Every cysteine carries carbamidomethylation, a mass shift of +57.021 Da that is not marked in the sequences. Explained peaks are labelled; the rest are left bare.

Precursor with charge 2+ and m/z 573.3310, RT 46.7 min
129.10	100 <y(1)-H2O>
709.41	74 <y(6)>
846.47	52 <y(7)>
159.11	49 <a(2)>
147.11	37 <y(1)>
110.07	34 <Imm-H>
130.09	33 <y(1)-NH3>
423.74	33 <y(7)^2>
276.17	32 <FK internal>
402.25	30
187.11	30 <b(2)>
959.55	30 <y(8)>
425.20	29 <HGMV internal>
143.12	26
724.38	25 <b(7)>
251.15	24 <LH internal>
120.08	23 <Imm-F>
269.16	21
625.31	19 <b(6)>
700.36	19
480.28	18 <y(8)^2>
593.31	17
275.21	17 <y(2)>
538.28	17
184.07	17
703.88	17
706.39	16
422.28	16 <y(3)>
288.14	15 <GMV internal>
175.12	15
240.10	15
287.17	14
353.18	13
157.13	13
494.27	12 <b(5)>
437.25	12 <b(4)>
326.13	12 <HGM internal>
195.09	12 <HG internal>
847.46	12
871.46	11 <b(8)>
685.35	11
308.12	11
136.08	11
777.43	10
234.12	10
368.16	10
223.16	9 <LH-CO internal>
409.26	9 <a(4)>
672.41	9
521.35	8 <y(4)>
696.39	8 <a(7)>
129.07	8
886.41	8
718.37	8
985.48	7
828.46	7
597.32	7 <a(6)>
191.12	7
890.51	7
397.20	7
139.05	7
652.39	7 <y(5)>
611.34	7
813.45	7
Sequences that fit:
#1 SVLHGMVFKK 99%
Modifications: none; Molecular formula: C53H88N14O12S; Precursor error: +4.2 ppm; Matched intensity: 66%; Bonds covered: 8 of 9; Precursor neutral mass: 1144.647 Da; Residues the ladder does not order: S1-V2

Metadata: Sample species: Homo sapiens. Method used for fragmentation: HCD.